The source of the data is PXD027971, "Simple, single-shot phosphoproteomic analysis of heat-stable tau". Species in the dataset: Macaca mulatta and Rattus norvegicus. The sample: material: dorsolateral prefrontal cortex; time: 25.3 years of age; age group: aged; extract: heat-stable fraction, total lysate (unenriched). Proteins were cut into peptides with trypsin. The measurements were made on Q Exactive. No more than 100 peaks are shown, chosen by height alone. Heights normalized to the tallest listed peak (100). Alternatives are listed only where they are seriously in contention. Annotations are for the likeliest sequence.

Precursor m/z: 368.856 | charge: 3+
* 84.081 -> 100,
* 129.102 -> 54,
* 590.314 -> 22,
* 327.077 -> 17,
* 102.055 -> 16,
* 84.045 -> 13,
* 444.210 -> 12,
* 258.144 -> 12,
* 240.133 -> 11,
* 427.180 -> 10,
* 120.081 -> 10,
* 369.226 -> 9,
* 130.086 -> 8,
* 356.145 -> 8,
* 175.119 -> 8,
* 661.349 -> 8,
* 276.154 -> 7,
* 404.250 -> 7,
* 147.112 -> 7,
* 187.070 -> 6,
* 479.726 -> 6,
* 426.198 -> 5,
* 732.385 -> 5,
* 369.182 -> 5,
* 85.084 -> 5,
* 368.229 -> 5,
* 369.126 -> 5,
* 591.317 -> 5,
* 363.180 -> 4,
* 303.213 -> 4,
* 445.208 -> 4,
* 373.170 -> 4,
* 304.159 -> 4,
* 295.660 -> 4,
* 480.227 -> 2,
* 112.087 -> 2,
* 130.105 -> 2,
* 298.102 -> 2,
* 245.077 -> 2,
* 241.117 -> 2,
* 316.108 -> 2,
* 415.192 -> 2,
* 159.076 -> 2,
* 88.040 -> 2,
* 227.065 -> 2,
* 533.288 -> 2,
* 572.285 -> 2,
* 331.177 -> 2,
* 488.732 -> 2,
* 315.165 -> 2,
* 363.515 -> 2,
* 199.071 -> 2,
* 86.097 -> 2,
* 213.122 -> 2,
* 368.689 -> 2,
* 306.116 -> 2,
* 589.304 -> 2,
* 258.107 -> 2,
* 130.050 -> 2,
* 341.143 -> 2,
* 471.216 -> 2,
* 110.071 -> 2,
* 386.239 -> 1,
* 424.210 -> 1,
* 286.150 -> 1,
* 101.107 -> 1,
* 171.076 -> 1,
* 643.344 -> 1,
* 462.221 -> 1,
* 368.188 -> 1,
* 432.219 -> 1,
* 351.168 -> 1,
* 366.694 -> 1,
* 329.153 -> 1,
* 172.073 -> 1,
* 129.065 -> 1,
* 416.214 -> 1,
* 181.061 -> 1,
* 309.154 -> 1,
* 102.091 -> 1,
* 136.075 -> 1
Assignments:
147.112 y1
276.154 y2
404.250 y3
533.288 y4
590.314 y5
295.660 y5 2+
661.349 y6
331.177 y6 2+
732.385 y7
366.694 y7 2+
424.210 y8 2+
488.732 y9 2+
258.144 b2
373.170 b3
444.210 b4
479.726 b9 2+
129.102 y1-H2O
130.086 y1-NH3
386.239 y3-H2O
643.344 y6-H2O
240.133 b2-H2O
241.117 b2-NH3
356.145 b3-NH3
426.198 b4-H2O
427.180 b4-NH3
471.216 b9-NH3 2+
101.107 a1
416.214 a4
363.180 precursor-NH3 3+
258.107 internal-DAA
315.165 internal-GEK
84.045 E-H2O immonium
84.081 K-NH3 immonium
88.040 D immonium
102.055 E immonium
85.084 K-NH3 immonium M+1
130.105 y1-H2O M+1
363.515 precursor-NH3 3+ M+1
480.227 b9 2+ M+1
591.317 y5 M+1
Plausible peptides:
  KEDAAGEKEK - 99%
Elemental formula: C45H77N13O19; Calculated mass: 1103.5459 Da; Share of listed intensity explained: 74%; Cleavages seen: 9 of 9; Residues whose order the peaks leave open: none